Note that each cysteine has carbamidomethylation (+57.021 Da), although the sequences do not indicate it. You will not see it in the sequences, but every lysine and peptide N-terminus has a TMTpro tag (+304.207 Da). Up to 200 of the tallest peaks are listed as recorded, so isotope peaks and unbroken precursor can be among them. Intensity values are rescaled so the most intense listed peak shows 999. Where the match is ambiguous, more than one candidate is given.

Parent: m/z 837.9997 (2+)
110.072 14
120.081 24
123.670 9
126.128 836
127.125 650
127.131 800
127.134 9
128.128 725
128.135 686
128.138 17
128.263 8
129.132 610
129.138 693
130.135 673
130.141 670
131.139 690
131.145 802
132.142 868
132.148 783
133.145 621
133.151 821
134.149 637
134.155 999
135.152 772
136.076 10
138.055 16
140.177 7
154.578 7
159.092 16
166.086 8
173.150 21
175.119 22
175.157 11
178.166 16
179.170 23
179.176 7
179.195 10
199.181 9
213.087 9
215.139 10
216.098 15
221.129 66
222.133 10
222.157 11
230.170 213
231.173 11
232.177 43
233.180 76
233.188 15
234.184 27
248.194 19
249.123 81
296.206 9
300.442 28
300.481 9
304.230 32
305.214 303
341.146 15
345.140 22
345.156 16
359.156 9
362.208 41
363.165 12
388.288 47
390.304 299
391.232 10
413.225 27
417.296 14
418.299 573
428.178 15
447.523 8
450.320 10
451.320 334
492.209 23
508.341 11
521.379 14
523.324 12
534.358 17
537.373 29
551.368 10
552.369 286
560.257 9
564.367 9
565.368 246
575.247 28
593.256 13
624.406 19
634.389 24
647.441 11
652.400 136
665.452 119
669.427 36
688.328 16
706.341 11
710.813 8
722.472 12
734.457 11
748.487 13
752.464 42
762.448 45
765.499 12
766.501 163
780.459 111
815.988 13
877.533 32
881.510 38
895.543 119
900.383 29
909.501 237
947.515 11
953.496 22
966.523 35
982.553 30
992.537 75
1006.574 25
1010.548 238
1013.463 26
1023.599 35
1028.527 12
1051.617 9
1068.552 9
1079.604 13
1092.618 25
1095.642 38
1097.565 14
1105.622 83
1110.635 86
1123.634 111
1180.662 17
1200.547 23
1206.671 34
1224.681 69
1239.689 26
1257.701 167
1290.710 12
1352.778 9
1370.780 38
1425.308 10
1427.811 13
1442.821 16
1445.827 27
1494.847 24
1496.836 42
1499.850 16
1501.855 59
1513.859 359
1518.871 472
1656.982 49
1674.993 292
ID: IFSQETLTK - near certain
Elemental formula: C64[13C]14H129N13[15N]4O22; Theoretical neutral mass: 1673.9849 Da; Mass error: -0.0 ppm; Intensity explained: 87%; Cleavages seen: 8 of 8; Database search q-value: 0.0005; Measured neutral mass: 1673.985 Da; Residues whose order the peaks leave open: none
Peak assignments:
mz,ion
134.155,tag reporter
132.142,tag reporter
126.128,tag reporter
133.151,tag reporter
131.145,tag reporter
127.131,tag reporter
132.148,tag reporter
135.152,tag reporter
128.128,tag reporter
129.138,tag reporter
131.139,tag reporter
128.135,tag reporter
130.135,tag reporter
130.141,tag reporter
127.125,tag reporter
134.149,tag reporter
133.145,tag reporter
129.132,tag reporter
418.299,b1
451.320,y1
305.214,intact tag
390.304,a1
1674.993,prec
552.369,y2
565.368,b2
1010.548,b6
909.501,b5
1257.701,y8
766.501,y4
652.400,b3
895.543,y5
665.452,y3
1123.634,b7
780.459,b4
1110.635,y7
1105.622,b7-H2O
992.537,b6-H2O
1224.681,b8
762.448,b4-H2O
752.464,a4
1095.642,a7
881.510,a5
1023.599,y6
1206.671,b8-H2O
877.533,y5-H2O
982.553,a6
537.373,a2
1239.689,y8-H2O
1092.618,y7-H2O
1006.574,y6-NH3
120.081,imm(F)
634.389,b3-H2O
492.209,int. FSQE
345.140,int. SQE
624.406,a3
128.138,tag reporter
534.358,y2-H2O
345.156,int. FSQ-H2O
216.098,int. SQ
341.146,int. QET-H2O
748.487,y4-H2O
363.165,int. FSQ
647.441,y3-H2O
215.139,int. TL
359.156,int. QET
127.134,tag reporter

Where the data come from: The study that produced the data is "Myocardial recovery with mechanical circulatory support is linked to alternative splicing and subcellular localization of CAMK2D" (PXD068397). Taxon: Homo sapiens. The protein sample was treated with trypsin for digestion. The instrument was Q Exactive HF-X. These are deconvoluted peaks, so an ion of higher charge, the precursor included, can appear at its 1+ m/z.